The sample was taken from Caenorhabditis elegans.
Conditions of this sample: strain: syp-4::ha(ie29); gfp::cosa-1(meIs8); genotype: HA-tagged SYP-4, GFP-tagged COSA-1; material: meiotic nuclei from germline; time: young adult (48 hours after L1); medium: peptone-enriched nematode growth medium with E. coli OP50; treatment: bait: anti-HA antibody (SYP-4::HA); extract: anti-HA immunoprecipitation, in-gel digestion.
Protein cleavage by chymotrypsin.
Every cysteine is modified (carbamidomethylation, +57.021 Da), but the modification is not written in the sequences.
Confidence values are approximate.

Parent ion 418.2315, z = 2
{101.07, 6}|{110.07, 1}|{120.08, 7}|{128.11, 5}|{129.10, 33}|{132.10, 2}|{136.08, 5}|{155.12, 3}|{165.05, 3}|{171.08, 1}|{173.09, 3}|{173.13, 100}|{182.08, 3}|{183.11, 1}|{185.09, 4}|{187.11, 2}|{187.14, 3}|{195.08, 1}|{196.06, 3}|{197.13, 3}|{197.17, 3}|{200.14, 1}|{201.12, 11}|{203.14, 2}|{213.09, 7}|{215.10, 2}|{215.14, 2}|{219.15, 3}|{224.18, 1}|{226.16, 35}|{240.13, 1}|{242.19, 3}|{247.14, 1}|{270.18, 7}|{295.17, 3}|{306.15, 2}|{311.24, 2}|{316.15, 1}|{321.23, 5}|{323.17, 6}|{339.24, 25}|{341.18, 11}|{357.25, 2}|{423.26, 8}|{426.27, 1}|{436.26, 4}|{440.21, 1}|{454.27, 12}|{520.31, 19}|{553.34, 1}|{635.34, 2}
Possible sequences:
1. TVDPKLY (prob. 0.99)
Formula: C39H62N8O12 | Theoretical neutral mass: 834.4487 Da | Explained intensity: 68% | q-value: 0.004 | From protein: ATP-dependent RNA helicase cgh-1 (cgh-1, Q95YF3) | Residues: 409-415 | Organism: Caenorhabditis elegans
Annotated peaks: 136.08 -> immonium Y, 173.13 -> a2, 182.08 -> y1, 183.11 -> b2-18, 185.09 -> internal DP-28, 187.11 -> internal VD-28, 201.12 -> b2, 213.09 -> internal DP, 215.10 -> internal VD, 226.16 -> internal PK, 242.19 -> internal KL, 295.17 -> y2, 316.15 -> b3, 339.24 -> internal PKL, 341.18 -> internal DPK, 423.26 -> y3, 454.27 -> internal DPKL, 520.31 -> y4, 635.34 -> y5